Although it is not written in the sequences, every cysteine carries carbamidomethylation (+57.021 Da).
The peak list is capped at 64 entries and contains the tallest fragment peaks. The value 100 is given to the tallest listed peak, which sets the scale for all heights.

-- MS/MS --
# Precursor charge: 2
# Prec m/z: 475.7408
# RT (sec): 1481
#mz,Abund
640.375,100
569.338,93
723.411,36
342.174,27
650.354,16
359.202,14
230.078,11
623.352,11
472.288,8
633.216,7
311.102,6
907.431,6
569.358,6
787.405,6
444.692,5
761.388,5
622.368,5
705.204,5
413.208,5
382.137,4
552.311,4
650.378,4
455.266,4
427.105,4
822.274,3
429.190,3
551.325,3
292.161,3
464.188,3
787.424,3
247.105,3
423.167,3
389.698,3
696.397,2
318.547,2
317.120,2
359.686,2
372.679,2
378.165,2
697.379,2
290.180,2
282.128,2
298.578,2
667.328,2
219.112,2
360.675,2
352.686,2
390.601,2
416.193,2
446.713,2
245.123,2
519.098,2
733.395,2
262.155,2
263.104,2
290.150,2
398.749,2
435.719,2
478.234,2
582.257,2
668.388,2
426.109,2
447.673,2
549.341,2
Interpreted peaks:
* 262.16 = y2
* 359.20 = y3
* 472.29 = y4
* 569.34 = y5
* 640.38 = y6
* 787.41 = y7
* 311.10 = b2
* 382.14 = b3
* 245.12 = y2-NH3
* 342.17 = y3-NH3
* 455.27 = y4-NH3
* 551.33 = y5-H2O
* 552.31 = y5-NH3
* 622.37 = y6-H2O
* 623.35 = y6-NH3
* 723.41 = y7-CH4SO
* 247.11 = b2-CH4SO
Proposed peptide: YM[Oxidation]APLPSR
Assignment confidence: almost certain, 99%
Mods: oxidation on M2 | Chemical formula: C42H67N11O12S | Monoisotopic mass: 949.4691 Da | Intensity explained: 68% | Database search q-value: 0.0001 | Measured neutral mass: 949.467 Da | Residues whose order the peaks leave open: S7-R8

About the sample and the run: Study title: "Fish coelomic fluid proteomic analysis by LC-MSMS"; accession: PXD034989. The digesting enzyme was trypsin. Instrument: timsTOF Pro.